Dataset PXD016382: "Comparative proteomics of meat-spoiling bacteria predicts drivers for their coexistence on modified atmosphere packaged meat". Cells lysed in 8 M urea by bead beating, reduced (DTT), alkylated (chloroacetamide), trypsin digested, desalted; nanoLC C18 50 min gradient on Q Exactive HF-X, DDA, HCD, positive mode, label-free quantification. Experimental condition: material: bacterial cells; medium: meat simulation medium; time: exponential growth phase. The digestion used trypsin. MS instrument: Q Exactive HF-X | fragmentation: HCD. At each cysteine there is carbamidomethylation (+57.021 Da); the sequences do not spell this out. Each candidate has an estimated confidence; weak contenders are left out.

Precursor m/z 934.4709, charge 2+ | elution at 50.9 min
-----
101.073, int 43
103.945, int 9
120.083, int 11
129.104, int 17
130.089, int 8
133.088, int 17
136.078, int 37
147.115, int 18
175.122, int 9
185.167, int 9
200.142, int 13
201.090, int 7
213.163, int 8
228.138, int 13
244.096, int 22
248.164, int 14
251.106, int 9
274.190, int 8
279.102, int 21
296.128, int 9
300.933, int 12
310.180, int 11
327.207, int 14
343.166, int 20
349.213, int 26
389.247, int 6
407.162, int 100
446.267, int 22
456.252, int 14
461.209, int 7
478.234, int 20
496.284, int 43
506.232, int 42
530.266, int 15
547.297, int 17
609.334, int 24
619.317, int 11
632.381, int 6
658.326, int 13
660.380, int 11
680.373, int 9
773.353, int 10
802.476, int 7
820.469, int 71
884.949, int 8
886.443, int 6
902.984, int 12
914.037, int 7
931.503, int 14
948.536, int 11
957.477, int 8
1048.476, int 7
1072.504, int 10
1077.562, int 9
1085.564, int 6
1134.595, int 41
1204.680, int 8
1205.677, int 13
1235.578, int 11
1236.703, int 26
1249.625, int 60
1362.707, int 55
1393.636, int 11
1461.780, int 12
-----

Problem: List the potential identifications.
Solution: YDQVLN(+0.98)GEQPNIFTTK
P(correct): 99%

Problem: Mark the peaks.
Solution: y1 = 147.115, y2 = 248.164, y3 = 349.213, y4 = 496.284, y7 = 820.469, y8 = 948.536, y10 = 1134.595, y11 = 1249.625, y12 = 1362.707, y13 = 1461.780, b2 = 279.102, b3 = 407.162, b4 = 506.232, b5 = 619.317, b9 = 1048.476, y1-H2O = 129.104, y1-NH3 = 130.089, y8-NH3 = 931.503, b7-H2O = 773.353, a2 = 251.106, a4 = 478.234, internal VL-CO = 185.167, internal QV-CO = 200.142, internal VL = 213.163, internal QV = 228.138, internal DQ = 244.096, internal DQV = 343.166, internal DQVL = 456.252, immonium Q = 101.073, immonium F = 120.083, immonium Y = 136.078